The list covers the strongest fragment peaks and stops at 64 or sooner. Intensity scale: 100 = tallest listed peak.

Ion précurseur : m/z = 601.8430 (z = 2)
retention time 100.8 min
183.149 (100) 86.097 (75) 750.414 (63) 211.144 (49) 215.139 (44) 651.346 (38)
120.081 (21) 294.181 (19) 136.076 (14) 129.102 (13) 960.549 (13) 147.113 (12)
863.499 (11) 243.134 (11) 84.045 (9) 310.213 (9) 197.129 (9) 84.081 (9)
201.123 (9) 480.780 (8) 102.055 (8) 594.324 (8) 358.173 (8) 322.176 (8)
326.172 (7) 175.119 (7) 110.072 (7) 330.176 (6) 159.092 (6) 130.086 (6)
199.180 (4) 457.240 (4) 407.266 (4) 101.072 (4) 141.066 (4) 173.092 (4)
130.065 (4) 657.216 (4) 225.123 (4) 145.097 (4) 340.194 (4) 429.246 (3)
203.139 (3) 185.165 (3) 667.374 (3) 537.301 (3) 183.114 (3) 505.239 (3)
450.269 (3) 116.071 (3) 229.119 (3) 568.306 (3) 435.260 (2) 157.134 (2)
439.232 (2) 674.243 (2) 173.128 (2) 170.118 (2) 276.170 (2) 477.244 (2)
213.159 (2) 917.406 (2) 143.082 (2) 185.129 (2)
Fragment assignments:
  147.113 y1+
  294.181 y2+
  450.269 y4+
  537.301 y5+
  594.324 y6+
  651.346 y7+
  750.414 y8+
  863.499 y9+
  960.549 y10+
  480.780 y10++
  243.134 b2+
  129.102 y1-H2O+
  130.086 y1-NH3+
  276.170 y2-H2O+
  225.123 b2-H2O+
  322.176 b3-H2O+
  435.260 b4-H2O+
  102.055 a1+
  215.139 a2+
  183.149 int(LP-CO)
  185.165 int(IV-CO)
  211.144 int(LP)
  213.159 int(IV)
  310.213 int(PIV)
  84.045 imm(E-H2O)
  84.081 imm(K-NH3)
  86.097 imm(L/I)
  120.081 imm(F)
Candidate sequences: {"ELPIVGGSGVFK": "99%"}
Modified residues: none; Elemental formula: C56H91N13O16; Monoisotopic mass: 1201.6707 Da; Precursor error: +0.6 ppm; Matched intensity: 78%; Cleavages seen: 9 of 11; Observed mass: 1201.671 Da; Order not shown by the fragments: E1-L2, G9-V10

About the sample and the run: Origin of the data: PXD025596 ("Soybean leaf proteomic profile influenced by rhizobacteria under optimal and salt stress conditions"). Derived from Glycine max. The protein sample was treated with trypsin for digestion. The measurements were made on Q Exactive HF.